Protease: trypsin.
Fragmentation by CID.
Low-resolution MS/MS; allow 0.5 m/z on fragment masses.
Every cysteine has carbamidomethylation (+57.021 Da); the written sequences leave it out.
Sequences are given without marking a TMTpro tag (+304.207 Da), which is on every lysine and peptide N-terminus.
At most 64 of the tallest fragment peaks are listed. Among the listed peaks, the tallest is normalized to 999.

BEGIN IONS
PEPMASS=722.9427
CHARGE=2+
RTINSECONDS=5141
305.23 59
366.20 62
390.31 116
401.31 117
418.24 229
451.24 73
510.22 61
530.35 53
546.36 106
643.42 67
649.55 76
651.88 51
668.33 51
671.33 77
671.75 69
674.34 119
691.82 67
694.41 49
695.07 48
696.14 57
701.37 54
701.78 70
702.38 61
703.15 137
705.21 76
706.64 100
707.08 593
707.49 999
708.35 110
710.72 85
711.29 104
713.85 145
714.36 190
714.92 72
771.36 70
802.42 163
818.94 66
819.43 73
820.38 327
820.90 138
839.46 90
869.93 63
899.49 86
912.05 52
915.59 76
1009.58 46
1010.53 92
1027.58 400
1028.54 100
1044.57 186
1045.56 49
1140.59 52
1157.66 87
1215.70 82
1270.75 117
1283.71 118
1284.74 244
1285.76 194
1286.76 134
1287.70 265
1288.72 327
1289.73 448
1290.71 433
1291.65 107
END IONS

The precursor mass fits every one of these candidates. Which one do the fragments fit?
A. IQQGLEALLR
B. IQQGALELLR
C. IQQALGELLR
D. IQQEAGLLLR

Candidate B, IQQGALELLR.

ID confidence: 99%
Assignments: a1 390.31 | y3 401.31 | b1 418.24 | y4 530.35 | b2 546.36 | y5 643.42 | b3 674.34 | parent-H2O(2+) 713.85 | y7 771.36 | b5 802.42 | y8 899.49 | b6 915.59 | y9-H2O 1009.58 | y9-NH3 1010.53 | y9 1027.58 | y9+i 1028.54 | b7 1044.57 | b7+i 1045.56 | b8-NH3 1140.59 | b8 1157.66 | b9 1270.75